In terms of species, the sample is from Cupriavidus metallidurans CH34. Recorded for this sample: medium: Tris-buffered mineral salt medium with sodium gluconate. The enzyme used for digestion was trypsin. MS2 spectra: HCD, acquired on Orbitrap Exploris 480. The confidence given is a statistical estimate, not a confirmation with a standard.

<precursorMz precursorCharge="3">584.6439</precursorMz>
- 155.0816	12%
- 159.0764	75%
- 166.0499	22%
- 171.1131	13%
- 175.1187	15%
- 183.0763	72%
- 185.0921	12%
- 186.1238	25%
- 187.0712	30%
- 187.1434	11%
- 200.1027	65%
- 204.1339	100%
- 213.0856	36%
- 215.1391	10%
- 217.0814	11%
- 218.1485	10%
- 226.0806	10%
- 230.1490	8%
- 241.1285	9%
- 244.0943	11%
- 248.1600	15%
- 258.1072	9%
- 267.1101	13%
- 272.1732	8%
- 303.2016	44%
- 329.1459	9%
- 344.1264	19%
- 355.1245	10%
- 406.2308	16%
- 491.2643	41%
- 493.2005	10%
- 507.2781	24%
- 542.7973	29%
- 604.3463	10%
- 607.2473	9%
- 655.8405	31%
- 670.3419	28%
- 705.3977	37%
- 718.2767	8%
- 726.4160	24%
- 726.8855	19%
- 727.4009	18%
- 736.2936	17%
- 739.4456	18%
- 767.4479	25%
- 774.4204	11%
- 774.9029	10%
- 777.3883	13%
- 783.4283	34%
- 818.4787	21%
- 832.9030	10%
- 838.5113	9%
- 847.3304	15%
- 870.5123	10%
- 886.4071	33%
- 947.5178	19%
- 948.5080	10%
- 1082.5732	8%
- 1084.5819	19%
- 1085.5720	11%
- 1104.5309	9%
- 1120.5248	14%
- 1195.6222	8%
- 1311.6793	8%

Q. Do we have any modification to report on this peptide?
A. No modification to report.

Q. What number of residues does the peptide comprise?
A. Length: 16 residues.

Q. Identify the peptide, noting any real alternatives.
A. DALTRPIVSEYTGTTK
Assignment confidence: 99%

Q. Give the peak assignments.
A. 248.1600 -> y2+ | 406.2308 -> y4+ | 507.2781 -> y5+ | 670.3419 -> y6+ | 886.4071 -> y8+ | 1195.6222 -> y11+ | 726.8855 -> y13++ | 783.4283 -> y14++ | 187.0712 -> b2+ | 767.4479 -> b7+ | 1082.5732 -> b10+ | 230.1490 -> y2-H2O+ | 774.4204 -> y14-H2O++ | 774.9029 -> y14-NH3++ | 159.0764 -> a2+ | 739.4456 -> a7+

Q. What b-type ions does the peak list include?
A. b2, b7 and b10.